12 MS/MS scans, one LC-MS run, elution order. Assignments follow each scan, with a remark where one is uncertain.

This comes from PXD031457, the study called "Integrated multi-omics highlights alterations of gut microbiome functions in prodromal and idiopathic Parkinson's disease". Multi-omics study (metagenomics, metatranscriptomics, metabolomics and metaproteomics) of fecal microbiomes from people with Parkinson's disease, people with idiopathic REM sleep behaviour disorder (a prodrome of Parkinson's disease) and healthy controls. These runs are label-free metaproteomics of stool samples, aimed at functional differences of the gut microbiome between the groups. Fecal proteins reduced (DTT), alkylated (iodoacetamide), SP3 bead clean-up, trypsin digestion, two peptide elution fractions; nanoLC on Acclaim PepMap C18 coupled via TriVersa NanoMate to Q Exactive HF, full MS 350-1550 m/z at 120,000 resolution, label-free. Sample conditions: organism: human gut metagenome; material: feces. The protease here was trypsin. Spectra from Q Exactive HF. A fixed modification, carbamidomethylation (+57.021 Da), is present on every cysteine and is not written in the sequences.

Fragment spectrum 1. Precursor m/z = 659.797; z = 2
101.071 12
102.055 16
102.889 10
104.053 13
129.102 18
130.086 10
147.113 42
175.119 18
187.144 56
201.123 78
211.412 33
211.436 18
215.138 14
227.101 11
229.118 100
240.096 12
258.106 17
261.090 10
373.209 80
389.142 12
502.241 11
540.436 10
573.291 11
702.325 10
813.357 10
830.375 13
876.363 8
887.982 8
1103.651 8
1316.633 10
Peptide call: VEMEQEAEPEK - 99%
Assigned peaks: 101.07 imm(Q), 102.06 imm(E), 104.05 imm(M), 129.10 y1-H2O, 130.09 y1-NH3, 147.11 y1, 201.12 a2, 227.10 internal EP, 229.12 b2, 240.10 internal EQ-H2O, 258.11 internal EQ, 261.09 internal EM, 373.21 y3, 389.14 internal MEQ, 502.24 y4, 573.29 y5, 702.33 y6, 813.36 y7-NH3, 830.38 y7

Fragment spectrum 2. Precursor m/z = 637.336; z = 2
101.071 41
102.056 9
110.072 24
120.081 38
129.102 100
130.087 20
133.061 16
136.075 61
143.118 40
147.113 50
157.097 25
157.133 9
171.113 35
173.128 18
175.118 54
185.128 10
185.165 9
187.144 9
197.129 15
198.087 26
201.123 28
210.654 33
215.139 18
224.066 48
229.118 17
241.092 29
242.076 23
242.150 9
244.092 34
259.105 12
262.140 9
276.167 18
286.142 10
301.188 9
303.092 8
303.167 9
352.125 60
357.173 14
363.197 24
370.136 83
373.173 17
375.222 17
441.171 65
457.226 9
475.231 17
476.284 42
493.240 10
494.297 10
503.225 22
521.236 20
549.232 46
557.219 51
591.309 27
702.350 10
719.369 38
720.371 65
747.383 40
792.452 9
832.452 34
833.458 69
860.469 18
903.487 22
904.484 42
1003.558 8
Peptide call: VADQISDAVLDK - 90%
Assigned peaks: 101.07 imm(Q), 129.10 y1-H2O, 130.09 y1-NH3, 143.12 a2, 147.11 y1, 171.11 b2, 262.14 y2, 286.14 b3, 375.22 y3, 747.38 y7, 860.47 y8

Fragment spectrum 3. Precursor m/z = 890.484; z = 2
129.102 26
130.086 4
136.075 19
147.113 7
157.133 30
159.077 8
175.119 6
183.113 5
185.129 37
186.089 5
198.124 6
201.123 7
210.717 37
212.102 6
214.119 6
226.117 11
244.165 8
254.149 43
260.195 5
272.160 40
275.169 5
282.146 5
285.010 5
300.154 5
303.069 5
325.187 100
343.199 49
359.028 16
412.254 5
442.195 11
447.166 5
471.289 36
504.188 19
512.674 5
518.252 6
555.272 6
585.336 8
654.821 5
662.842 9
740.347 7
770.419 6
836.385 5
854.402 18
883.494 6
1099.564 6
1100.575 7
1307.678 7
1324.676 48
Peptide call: AISAIPQSEINANPNIK - 99%
Assigned peaks: 129.10 y1-H2O, 130.09 y1-NH3, 147.11 y1, 157.13 a2, 159.08 internal SA, 183.11 internal IS-H2O, 185.13 b2, 186.09 internal NA, 198.12 internal PQ-CO, 201.12 internal IS, 212.10 internal NP, 226.12 internal PQ, 244.17 a3, 254.15 b3-H2O, 260.20 y2, 272.16 b3, 325.19 b4-H2O, 343.20 b4, 442.20 internal PQSE, 471.29 y4, 555.27 internal PQSEI, 585.34 y5, 662.84 y12++, 770.42 y7, 883.49 y8, 1099.56 y10, 1100.58 y10 isotope, 1307.68 y12-NH3, 1324.68 y12

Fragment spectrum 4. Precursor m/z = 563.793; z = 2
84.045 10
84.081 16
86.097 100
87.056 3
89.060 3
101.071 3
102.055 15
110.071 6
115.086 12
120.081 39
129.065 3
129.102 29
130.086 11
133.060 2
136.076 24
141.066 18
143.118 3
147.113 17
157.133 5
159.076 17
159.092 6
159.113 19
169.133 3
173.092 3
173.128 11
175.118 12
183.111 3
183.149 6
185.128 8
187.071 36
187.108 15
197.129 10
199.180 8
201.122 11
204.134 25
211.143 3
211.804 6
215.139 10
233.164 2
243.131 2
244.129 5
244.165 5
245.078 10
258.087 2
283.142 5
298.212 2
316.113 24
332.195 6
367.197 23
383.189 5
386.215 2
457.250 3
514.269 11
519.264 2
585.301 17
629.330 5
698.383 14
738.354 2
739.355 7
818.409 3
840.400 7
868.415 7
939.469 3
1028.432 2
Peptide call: ADEIIAFYGK - 99%
Assigned peaks: 84.05 imm(E-H2O), 84.08 imm(K-NH3), 86.10 imm(L/I), 102.06 imm(E), 120.08 imm(F), 129.10 y1-H2O, 130.09 y1-NH3, 136.08 imm(Y), 147.11 y1, 157.13 internal IA-CO, 159.08 a2, 185.13 internal IA, 187.07 b2, 187.11 y2-NH3, 204.13 y2, 215.14 internal EI-CO, 243.13 internal EI, 245.08 internal DE, 298.21 internal IIA, 316.11 b3, 332.20 internal IAF, 367.20 y3, 514.27 y4, 519.26 y9-H2O++, 585.30 y5, 698.38 y6

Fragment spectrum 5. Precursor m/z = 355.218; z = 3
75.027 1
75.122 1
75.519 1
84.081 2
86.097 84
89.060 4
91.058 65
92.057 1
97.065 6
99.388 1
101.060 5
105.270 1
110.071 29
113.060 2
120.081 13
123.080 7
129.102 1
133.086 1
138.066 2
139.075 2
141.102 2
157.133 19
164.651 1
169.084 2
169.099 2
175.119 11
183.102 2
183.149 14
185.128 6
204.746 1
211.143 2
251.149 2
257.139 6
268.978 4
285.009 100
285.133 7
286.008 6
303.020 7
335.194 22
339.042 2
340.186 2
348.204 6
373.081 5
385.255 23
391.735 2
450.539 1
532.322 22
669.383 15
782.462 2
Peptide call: IAPIHFPIR - 50%; else IAPLHFPIR - 50%
Mass alone cannot separate the I and L versions.
Assigned peaks (top candidate): 86.10 imm(L/I), 110.07 imm(H), 120.08 imm(F), 141.10 internal AP-CO, 157.13 a2, 169.10 internal AP, 175.12 y1, 183.15 internal PI-CO, 185.13 b2, 211.14 internal PI, 251.15 internal IH, 257.14 internal HF-CO, 285.13 internal HF, 335.19 y5++, 348.20 internal PIH, 385.26 y3, 391.74 y6++, 532.32 b5, 669.38 y5, 782.46 y6

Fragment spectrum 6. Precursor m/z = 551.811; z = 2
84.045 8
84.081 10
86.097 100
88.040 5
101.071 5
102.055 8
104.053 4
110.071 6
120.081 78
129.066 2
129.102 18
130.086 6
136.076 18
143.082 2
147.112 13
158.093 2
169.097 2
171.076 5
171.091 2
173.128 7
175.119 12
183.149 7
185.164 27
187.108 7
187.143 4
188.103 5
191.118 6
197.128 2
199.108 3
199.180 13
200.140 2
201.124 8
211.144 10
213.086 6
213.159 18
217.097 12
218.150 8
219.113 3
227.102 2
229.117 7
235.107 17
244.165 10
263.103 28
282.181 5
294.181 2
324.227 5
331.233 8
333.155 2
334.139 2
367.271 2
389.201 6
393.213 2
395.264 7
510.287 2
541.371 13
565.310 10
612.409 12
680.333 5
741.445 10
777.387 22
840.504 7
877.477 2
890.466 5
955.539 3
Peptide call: FDVEAPLIAK - 99%
Assigned peaks: 84.05 imm(E-H2O), 84.08 imm(K-NH3), 86.10 imm(L/I), 88.04 imm(D), 102.06 imm(E), 120.08 imm(F), 129.10 y1-H2O, 130.09 y1-NH3, 147.11 y1, 169.10 internal AP, 183.15 internal PL-CO, 200.14 y2-H2O, 201.12 y2-NH3, 211.14 internal PL, 218.15 y2, 229.12 internal VE, 235.11 a2, 263.10 b2, 282.18 internal APL, 324.23 internal PLI, 331.23 y3, 395.26 internal APLI, 541.37 y5, 612.41 y6, 741.45 y7, 840.50 y8, 955.54 y9

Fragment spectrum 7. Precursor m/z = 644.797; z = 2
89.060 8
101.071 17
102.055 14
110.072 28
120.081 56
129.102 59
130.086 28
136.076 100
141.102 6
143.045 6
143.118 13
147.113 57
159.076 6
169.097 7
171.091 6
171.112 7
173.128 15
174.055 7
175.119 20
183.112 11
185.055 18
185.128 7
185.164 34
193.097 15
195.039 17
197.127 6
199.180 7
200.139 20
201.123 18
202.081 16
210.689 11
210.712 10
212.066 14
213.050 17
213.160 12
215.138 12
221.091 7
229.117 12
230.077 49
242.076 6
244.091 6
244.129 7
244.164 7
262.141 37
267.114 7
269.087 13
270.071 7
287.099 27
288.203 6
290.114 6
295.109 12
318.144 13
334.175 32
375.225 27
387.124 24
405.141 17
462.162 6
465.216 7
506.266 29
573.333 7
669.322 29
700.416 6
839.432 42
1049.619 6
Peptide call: DNGYGLYMLDK - 99%
Assigned peaks: 129.10 y1-H2O, 130.09 y1-NH3, 136.08 imm(Y), 143.12 internal GL-CO, 147.11 y1, 171.11 internal GL, 193.10 internal GY-CO, 201.12 internal LD-CO, 202.08 a2, 212.07 b2-H2O, 213.05 b2-NH3, 221.09 internal GY, 229.12 internal LD, 230.08 b2, 244.13 y2-H2O, 262.14 y2, 267.11 internal YM-CO, 269.09 b3-H2O, 270.07 b3-NH3, 287.10 b3, 295.11 internal YM, 334.18 internal YGL, 375.23 y3, 465.22 internal GLYM, 506.27 y4, 669.32 y5, 839.43 y7

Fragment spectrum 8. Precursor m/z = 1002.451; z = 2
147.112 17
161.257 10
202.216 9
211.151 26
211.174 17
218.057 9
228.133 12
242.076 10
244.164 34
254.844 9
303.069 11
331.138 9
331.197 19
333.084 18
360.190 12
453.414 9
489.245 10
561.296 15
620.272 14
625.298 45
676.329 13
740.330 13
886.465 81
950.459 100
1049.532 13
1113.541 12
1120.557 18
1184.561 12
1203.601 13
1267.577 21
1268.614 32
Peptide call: LNDCGIM(ox)AYPLDFM(ox)SPK - 99%
Assigned peaks: 147.11 y1, 218.06 internal CG, 228.13 b2, 244.16 y2, 331.14 internal CGI, 331.20 y3, 333.08 internal DCG, 561.30 y5-CH4SO, 620.27 internal PLDFM(ox), 625.30 y5, 676.33 y6-CH4SO, 740.33 y6, 886.47 y8-CH4SO, 950.46 y8, 1049.53 y9-CH4SO, 1120.56 y10-CH4SO, 1184.56 y10

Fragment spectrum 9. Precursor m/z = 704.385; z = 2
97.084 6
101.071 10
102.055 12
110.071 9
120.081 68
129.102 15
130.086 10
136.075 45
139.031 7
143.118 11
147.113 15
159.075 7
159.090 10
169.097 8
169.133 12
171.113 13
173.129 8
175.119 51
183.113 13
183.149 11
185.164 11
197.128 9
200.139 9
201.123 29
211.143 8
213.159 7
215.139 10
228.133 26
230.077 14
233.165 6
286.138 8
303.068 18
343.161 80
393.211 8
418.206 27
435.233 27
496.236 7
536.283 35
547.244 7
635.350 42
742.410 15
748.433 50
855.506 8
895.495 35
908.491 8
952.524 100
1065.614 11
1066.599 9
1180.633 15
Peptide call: INDLGFIVTPYR - 99%
Assigned peaks: 120.08 imm(F), 136.08 imm(Y), 143.12 internal LG-CO, 171.11 internal LG, 173.13 internal VT-CO, 175.12 y1, 183.11 internal VT-H2O, 185.16 internal IV-CO, 200.14 a2, 201.12 internal VT, 213.16 internal IV, 228.13 b2, 230.08 internal ND, 286.14 internal DLG, 343.16 b3, 418.21 y3-NH3, 435.23 y3, 496.24 b5-NH3, 536.28 y4, 635.35 y5, 748.43 y6, 895.50 y7, 952.52 y8, 1065.61 y9, 1180.63 y10

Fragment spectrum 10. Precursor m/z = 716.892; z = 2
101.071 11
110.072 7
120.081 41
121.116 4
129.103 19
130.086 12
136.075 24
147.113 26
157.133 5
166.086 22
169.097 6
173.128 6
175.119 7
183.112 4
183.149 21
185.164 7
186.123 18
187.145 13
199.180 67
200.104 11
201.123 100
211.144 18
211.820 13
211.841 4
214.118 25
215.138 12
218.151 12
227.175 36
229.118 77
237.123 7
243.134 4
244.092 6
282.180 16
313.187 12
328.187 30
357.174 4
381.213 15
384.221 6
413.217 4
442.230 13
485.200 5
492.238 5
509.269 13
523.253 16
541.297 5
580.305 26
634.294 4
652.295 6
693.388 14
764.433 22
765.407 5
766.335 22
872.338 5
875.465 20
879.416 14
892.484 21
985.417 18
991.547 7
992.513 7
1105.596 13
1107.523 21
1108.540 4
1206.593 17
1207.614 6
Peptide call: DLVNVQALAQYAK - 99%
Assigned peaks: 101.07 imm(Q), 129.10 y1-H2O, 130.09 y1-NH3, 136.08 imm(Y), 147.11 y1, 186.12 internal VN-CO, 200.10 internal QA, 201.12 a2, 214.12 internal VN, 218.15 y2, 229.12 b2, 313.19 internal VNV, 328.19 b3, 381.21 y3, 384.22 internal QALA, 413.22 internal NVQA, 442.23 b4, 492.24 y4-NH3, 509.27 y4, 541.30 b5, 580.31 y5, 693.39 y6, 764.43 y7, 875.47 y8-NH3, 892.48 y8, 991.55 y9, 1105.60 y10

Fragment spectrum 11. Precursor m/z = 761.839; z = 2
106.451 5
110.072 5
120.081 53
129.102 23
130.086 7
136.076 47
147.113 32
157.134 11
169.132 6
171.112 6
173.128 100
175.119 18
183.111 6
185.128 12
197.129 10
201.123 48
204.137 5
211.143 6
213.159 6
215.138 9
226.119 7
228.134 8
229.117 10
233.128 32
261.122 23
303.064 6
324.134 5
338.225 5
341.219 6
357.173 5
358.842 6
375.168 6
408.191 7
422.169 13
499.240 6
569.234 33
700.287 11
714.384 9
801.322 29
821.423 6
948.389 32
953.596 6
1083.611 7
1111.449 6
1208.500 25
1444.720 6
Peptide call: SLNPYFTMFCDK - 99%
Assigned peaks: 120.08 imm(F), 129.10 y1-H2O, 130.09 y1-NH3, 136.08 imm(Y), 147.11 y1, 173.13 a2, 183.11 b2-H2O, 201.12 b2, 228.13 internal LN, 233.13 internal PY-CO, 261.12 internal PY, 375.17 internal NPY, 408.19 internal PYF, 422.17 y3, 569.23 y4, 700.29 y5, 801.32 y6, 948.39 y7, 1111.45 y8, 1208.50 y9

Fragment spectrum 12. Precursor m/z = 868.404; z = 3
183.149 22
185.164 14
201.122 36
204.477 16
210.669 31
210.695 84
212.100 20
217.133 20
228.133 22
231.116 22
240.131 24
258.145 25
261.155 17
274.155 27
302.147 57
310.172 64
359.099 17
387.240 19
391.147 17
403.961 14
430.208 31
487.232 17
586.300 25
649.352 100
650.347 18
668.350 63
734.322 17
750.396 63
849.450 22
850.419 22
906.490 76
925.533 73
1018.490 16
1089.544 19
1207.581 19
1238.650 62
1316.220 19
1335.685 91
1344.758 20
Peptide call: MVCAACDTYPVPGFQGVTPLEYK - 90%
Assigned peaks: 201.12 internal VT, 231.12 b2, 240.13 internal GVT-H2O, 258.15 internal GVT, 302.15 internal PGF, 310.17 y2, 391.15 b3, 430.21 internal PGFQ, 487.23 internal PGFQG, 586.30 internal PGFQGV, 649.35 y5, 650.35 y5 isotope, 668.35 y12++, 750.40 y6, 849.45 y7, 906.49 y8, 1238.65 y11, 1335.69 y12